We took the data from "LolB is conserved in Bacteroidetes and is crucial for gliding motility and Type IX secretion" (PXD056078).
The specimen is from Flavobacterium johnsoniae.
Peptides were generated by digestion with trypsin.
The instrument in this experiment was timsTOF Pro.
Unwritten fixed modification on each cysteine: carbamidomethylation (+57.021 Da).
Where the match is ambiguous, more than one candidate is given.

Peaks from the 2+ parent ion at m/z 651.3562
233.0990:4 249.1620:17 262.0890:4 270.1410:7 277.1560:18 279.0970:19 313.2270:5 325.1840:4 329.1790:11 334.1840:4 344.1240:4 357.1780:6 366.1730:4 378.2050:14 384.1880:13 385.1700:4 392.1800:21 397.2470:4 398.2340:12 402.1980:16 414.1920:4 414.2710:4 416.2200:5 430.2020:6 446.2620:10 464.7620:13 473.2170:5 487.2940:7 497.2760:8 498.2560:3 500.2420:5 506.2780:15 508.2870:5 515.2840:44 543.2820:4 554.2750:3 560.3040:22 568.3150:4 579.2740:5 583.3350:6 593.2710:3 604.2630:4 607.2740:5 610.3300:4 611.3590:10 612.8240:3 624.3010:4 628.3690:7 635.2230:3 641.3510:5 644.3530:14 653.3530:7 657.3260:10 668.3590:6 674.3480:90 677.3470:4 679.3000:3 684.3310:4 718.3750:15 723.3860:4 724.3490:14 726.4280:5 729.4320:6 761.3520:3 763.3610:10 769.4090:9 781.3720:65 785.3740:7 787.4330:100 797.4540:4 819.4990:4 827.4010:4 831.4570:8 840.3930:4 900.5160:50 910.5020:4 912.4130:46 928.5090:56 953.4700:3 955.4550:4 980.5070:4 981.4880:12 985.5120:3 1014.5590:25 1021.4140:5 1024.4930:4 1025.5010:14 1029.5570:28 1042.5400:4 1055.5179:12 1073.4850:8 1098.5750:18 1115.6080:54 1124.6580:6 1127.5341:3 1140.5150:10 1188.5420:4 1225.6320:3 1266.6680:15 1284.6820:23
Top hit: SVTNLLNNDALK
Estimated probability: 99%
Also possible: none
Modifications: none
Elemental formula: C55H96N16O20
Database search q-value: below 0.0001
Measured neutral mass: 1300.698 Da
Order not shown by the fragments: S1-V2, D9-K12
Explained peaks: 446.2620 -> y4, 560.3040 -> y5, 674.3480 -> y6, 787.4330 -> y7, 900.5160 -> y8, 1014.5590 -> y9, 1115.6080 -> y10, 402.1980 -> b4, 515.2840 -> b5, 628.3690 -> b6, 543.2820 -> y5-NH3, 657.3260 -> y6-NH3, 1098.5750 -> y10-NH3, 384.1880 -> b4-H2O, 385.1700 -> b4-NH3, 497.2760 -> b5-H2O, 498.2560 -> b5-NH3, 953.4700 -> b9-H2O, 1025.5010 -> b10-NH3